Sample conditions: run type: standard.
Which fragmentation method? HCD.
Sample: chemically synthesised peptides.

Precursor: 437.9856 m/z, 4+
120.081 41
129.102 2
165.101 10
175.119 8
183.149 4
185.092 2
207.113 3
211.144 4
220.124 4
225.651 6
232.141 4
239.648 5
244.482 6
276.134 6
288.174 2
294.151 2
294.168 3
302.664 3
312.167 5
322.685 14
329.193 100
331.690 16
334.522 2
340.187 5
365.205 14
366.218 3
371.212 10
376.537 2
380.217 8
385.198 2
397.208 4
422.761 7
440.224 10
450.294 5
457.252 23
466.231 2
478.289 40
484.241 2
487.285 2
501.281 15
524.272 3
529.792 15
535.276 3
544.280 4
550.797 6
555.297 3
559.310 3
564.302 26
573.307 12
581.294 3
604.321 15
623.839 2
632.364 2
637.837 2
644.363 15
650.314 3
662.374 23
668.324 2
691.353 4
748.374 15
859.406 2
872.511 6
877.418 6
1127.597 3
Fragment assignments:
m/z 120.081: immonium F
m/z 165.101: y3^2+
m/z 175.119: y1
m/z 183.149: int. LP-CO
m/z 185.092: int. PS
m/z 211.144: int. LP
m/z 232.141: y2
m/z 239.648: b4^2+
m/z 276.134: int. FQ
m/z 288.174: b5^2+
m/z 294.151: y5-NH3^2+
m/z 294.168: b2
m/z 302.664: y5^2+
m/z 312.167: y3-NH3
m/z 322.685: b6-H2O^2+
m/z 329.193: y3
m/z 331.690: b6^2+
m/z 334.522: b9^3+
m/z 340.187: int. PLE
m/z 365.205: b3
m/z 371.212: b7-H2O^2+
m/z 380.217: b7^2+
m/z 397.208: int. PLEG
m/z 440.224: y4-NH3
m/z 450.294: a4
m/z 457.252: y4
m/z 478.289: b4
m/z 484.241: int. PLEGS
m/z 501.281: b9^2+
m/z 524.272: int. PSPLE
m/z 529.792: b10^2+
m/z 535.276: y10-H2O^2+
m/z 544.280: y10^2+
m/z 564.302: b11-H2O^2+
m/z 573.307: b11^2+
m/z 581.294: int. PSPLEG
m/z 604.321: y5
m/z 637.837: b12-H2O^2+
m/z 644.363: b6-H2O
m/z 662.374: b6
m/z 691.353: y6
m/z 748.374: y7
m/z 859.406: y8-H2O
m/z 872.511: b8
m/z 877.418: y8
m/z 1127.597: b11-H2O
Peptide call: RHALPSPLEGSFQPGR
Confidence: 99%
Modified residues: none | Calculated mass: 1747.9118 Da | Intensity explained: 89% | Bond coverage: 14 of 15 | Order not shown by the fragments: R1-H2